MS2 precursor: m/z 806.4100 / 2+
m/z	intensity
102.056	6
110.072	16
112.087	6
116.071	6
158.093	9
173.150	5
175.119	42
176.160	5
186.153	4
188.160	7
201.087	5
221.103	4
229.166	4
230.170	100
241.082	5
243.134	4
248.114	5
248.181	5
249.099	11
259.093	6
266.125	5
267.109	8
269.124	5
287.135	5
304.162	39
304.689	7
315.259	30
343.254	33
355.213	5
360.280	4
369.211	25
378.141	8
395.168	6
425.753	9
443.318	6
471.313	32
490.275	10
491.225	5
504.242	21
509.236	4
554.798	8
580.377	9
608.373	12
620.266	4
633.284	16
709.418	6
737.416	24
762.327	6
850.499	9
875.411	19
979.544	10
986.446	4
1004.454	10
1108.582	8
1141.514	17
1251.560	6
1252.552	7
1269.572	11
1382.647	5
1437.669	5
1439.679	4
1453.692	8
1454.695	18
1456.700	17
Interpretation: (tmt)-IQHELEEAEER
Estimated probability: 0.45
Lower-ranked matches: (tmt)-LQHELEEAEER, 0.45
Observed mass: 1610.805 Da
Ions assigned (best match): cleaved tag = 230.170; y1 = 175.119; y2 = 304.162; b1 = 343.254; b2 = 471.313; a1 = 315.259; b4 = 737.416; y4 = 504.242; y7 = 875.411; y9 = 1141.514; y5 = 633.284; imm H = 110.072; b3 = 608.373; HE-H2O internal = 249.099; y10 = 1269.572; y8 = 1004.454; b6++ = 490.275; b6 = 979.544; y1-NH3 = 158.093; a3 = 580.377; b5++ = 425.753; b5 = 850.499; HE internal = 267.109; b7 = 1108.582; b7++ = 554.798; y10-NH3 = 1252.552; imm E = 102.056; QHE internal = 395.168; y10-H2O = 1251.560; a4 = 709.418; a2 = 443.318; y6 = 762.327; EE internal = 259.093; imm R-NH3 = 112.087; y2-NH3 = 287.135; QH internal = 266.125; EA internal = 201.087; EE-H2O internal = 241.082; y8-H2O = 986.446; EL internal = 243.134; HELE internal = 509.236

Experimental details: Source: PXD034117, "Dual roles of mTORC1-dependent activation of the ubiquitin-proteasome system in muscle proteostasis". Source organism: Mus musculus. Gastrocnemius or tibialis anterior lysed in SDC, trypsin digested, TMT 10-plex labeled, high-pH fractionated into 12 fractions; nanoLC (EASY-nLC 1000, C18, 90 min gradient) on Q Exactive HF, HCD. Cleavage enzyme: trypsin. Which instrument? Q Exactive HF.